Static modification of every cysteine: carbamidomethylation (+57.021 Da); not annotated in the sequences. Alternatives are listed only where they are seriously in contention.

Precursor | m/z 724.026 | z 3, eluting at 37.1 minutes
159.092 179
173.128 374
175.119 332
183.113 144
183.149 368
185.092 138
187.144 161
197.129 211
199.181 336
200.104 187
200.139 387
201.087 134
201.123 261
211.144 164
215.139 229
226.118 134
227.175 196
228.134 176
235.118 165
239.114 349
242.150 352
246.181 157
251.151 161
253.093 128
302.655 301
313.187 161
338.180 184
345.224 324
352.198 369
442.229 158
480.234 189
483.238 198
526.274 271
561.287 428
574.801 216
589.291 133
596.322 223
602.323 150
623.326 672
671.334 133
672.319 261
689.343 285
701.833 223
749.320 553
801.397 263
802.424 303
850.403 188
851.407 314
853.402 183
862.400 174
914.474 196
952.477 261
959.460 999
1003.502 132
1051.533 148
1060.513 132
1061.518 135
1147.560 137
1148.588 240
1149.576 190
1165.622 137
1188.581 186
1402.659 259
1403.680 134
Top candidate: THLMLQLDGTTPICEDIGR
Probability: 0.99
Competing matches: -
Modified residues: only the fixed ones
Elemental formula: C91H152N26O31S2
Monoisotopic mass: 2169.0558 Da
Explained intensity: 26%
Bonds covered: 11 of 18
From protein: Mitochondrial-processing peptidase subunit beta (EmuJ_000113700, A0A087VZ00)
Residues: 388-406
Protein's organism: Echinococcus multilocularis
Measured neutral mass: 2169.056 Da
Fragment annotation: y1 = 175.119, b2 = 239.114, y3 = 345.224, b3 = 352.198, y8(2+) = 480.234, b4 = 483.238, y5 = 589.291, b5 = 596.322, y6 = 749.320, y7 = 862.400, y8 = 959.460, y9 = 1060.513, y9 13C = 1061.518

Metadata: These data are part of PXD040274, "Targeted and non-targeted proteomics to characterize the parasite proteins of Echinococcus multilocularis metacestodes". The biological source of the sample is Echinococcus multilocularis. Sample details: material: metacestode vesicle tissue; method: nanoLC C18, Q Exactive, data-dependent label-free. The digest was prepared with trypsin. Fragmentation method: HCD.